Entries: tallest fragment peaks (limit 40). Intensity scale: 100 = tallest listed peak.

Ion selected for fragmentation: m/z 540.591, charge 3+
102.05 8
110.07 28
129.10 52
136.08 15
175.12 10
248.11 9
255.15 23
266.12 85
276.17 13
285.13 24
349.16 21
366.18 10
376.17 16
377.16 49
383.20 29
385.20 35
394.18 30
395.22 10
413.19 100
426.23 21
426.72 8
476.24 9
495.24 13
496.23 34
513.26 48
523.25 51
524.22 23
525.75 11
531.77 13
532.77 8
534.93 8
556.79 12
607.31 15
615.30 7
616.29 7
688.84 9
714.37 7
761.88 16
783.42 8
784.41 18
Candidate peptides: {"ENYTGHGNKAYHTK": "60%"}
Precursor neutral mass: 1618.751 Da
Labelled peaks: 102.05: a1, 110.07: imm. H, 129.10: y1-H2O, 136.08: imm. Y, 556.79: y10++, 607.31: y11++, 688.84: y12++

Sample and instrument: Sample species: Akkermansia muciniphila ATCC BAA-835. Sample details: strain: MucT (ATCC BAA-835); material: cells; medium: basal medium; treatment: vehicle control; time: 12 h. For digestion, trypsin was used. Instrument: Orbitrap Exploris 480, HCD.